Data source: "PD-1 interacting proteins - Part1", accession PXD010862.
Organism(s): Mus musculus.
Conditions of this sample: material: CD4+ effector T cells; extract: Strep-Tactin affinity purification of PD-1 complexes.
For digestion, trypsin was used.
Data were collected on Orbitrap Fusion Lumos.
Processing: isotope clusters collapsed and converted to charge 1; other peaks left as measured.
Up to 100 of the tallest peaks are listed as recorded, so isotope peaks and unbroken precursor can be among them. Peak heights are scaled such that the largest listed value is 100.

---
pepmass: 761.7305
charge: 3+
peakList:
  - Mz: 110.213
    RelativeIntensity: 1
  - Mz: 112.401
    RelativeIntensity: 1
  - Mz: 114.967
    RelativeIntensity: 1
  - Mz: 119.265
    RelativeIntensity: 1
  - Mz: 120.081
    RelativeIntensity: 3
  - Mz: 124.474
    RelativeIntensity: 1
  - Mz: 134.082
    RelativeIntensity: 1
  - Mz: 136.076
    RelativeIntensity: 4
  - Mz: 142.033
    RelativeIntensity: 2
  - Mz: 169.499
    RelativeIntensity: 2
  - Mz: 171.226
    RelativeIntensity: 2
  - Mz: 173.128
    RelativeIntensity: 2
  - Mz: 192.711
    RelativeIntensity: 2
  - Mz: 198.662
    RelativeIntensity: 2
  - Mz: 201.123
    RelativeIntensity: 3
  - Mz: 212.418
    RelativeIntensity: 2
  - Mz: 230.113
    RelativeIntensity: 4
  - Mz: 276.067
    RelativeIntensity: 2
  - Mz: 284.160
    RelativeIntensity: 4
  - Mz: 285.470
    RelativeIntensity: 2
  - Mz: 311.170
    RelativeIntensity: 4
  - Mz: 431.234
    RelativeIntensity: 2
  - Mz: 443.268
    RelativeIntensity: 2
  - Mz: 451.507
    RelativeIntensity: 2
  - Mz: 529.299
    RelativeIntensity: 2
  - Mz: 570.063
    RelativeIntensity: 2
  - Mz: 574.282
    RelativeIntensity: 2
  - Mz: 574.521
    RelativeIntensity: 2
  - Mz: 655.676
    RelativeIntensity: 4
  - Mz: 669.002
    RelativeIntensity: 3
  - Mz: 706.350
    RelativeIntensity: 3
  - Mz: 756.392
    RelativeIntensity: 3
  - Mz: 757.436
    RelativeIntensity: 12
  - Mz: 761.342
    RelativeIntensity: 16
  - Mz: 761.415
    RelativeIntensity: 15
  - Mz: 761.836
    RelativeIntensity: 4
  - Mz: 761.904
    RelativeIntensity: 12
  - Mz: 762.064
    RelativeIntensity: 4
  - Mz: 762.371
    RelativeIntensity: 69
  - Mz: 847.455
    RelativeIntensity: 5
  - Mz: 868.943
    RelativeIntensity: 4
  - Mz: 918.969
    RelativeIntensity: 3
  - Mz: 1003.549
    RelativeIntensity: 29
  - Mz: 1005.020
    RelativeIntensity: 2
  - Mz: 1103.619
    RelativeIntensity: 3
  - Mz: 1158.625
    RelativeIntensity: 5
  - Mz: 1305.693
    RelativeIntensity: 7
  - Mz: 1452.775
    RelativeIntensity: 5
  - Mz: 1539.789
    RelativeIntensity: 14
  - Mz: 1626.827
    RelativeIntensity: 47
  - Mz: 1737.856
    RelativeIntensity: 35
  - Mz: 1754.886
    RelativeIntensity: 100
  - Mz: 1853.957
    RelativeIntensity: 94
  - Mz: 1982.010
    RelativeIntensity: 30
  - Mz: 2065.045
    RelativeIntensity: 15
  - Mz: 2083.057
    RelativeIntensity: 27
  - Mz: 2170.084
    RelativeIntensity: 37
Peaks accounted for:
  757.44 y7
  443.27 y8^2
  1158.63 y11
  1305.69 y12
  1452.78 y13
  1539.79 y14
  1626.83 y15
  1754.89 y16
  1853.96 y17
  1982.01 y18
  2083.06 y19
  2170.08 y20
  201.12 b2
  529.30 b5
  1737.86 y16-NH3
  868.94 y16-H2O^2
  918.97 y17-NH3^2
  2065.05 y19-H2O
  284.16 b3-H2O
  173.13 a2
  230.11 internal TQ
  120.08 imm(F)
Candidates, best first: {"ISTQVQSSFFSGEKPGFLAPR": "99%"}
Theoretical neutral mass: 2282.1695 Da
Mass error: +0.1 ppm
Matched intensity: 68%
Neutral mass: 2282.170 Da
Stretches of unproven order: S11-E13, P15-R21